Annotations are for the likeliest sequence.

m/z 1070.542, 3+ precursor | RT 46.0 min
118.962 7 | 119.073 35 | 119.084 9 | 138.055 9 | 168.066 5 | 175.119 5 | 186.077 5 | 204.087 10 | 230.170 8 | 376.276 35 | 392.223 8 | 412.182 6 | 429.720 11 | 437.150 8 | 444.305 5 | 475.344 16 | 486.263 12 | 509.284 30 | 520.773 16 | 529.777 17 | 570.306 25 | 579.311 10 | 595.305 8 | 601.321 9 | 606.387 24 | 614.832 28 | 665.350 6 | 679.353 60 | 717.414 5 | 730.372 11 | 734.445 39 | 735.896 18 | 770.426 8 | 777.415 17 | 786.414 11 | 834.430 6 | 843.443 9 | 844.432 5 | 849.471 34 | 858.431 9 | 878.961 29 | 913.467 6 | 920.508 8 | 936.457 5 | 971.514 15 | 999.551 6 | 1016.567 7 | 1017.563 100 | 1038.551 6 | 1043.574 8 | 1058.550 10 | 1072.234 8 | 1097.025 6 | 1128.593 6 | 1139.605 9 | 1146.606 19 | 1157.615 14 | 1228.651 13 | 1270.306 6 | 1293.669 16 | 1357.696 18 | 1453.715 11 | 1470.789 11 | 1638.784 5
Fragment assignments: 376.276 = y1; 475.344 = y2; 606.387 = y3; 734.445 = y4; 849.471 = y5; 920.508 = y6; 1017.563 = y7; 509.284 = y7 2+; 1146.606 = y8; 1293.669 = y9; 1453.715 = y10; 1638.784 = y12; 730.372 = b4; 858.431 = b5; 429.720 = b5 2+; 971.514 = b6; 486.263 = b6 2+; 1058.550 = b7; 529.777 = b7 2+; 1157.615 = b8; 579.311 = b8 2+; 1228.651 = b9; 614.832 = b9 2+; 1357.696 = b10; 679.353 = b10 2+; 1470.789 = b11; 735.896 = b11 2+; 786.414 = b12 2+; 843.443 = b13 2+; 878.961 = b14 2+; 1097.025 = b17 2+; 717.414 = y4-NH3; 1128.593 = y8-H2O; 520.773 = b7-H2O 2+; 1139.605 = b8-H2O; 570.306 = b8-H2O 2+; 777.415 = b12-H2O 2+; 834.430 = b13-H2O 2+; 412.182 = internal-PAN(deam)Q; 437.150 = internal-C(cam)FE; 230.170 = cleaved tag
Top candidate: (tmt)-AYHEQLSVAEITNAC(cam)FEPAN(deam)QMVK(tmt) (confident)
PTMs: a TMT 6/10/11-plex tag on the N-terminus, carbamidomethylation on C15, deamidation on N20 and a TMT 6/10/11-plex tag on K24 | Formula: C135[13C]8H223N33[15N]2O44S2 | Theoretical neutral mass: 3208.5939 Da | Cleavages seen: 20 of 23

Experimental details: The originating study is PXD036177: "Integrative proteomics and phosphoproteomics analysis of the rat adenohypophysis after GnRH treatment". The sample was obtained from Rattus norvegicus. Recorded for this sample: material: adenohypophysis; multiplexed conditions: negative control and GnRH (gonadorelin) treated. The protein sample was treated with trypsin for digestion. Instrument = Q Exactive HF; fragmentation = HCD.